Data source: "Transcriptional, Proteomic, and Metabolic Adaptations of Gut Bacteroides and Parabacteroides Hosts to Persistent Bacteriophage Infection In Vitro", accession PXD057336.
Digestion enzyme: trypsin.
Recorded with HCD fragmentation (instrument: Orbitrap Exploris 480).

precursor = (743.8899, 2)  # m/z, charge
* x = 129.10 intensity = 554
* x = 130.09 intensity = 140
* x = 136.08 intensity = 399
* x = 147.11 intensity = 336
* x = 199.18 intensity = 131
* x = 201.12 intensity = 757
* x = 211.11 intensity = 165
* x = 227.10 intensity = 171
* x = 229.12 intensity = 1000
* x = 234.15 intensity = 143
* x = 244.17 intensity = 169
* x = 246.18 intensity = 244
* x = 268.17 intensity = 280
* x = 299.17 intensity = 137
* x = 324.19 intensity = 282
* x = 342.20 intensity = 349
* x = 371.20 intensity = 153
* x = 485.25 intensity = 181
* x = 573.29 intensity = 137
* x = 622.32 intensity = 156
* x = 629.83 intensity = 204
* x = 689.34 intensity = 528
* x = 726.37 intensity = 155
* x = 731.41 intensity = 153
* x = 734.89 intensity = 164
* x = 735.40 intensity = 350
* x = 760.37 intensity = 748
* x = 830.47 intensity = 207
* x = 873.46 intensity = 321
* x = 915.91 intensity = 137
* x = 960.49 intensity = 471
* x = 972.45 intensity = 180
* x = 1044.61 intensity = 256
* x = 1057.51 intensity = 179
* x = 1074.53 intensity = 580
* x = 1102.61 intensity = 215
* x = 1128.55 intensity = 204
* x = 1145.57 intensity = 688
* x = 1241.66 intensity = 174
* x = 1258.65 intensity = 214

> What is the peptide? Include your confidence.
EVIANSLAGFNHSK
Estimated confidence: very strong, 99%
Other possibilities: -

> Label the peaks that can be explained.
y1 = 147.11, y2 = 234.15, y3 = 371.20, y4 = 485.25, y6 = 689.34, y7 = 760.37, y8 = 873.46, y9 = 960.49, y10 = 1074.53, y11 = 1145.57, y11^2 = 573.29, y12 = 1258.65, y12^2 = 629.83, b2 = 229.12, b3 = 342.20, y1-18 = 129.10, y1-17 = 130.09, y10-17 = 1057.51, y11-17 = 1128.55, b2-18 = 211.11, b3-18 = 324.19, a2 = 201.12, p-18^2 = 734.89, int IAN = 299.17

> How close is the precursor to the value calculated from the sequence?
Error +5.1 ppm vs. calculated m/z 743.8861.

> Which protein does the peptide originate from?
Small ribosomal subunit protein uS4 (rpsD, Q8A4A1, Bacteroides thetaiotaomicron), residues 149 to 162; the same sequence is also encoded elsewhere (other genes: 2).

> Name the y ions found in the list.
y1, y2, y3, y4, y6, y7, y8, y9, y10, y11 and y12.

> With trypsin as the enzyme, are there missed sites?
Missed sites: 0.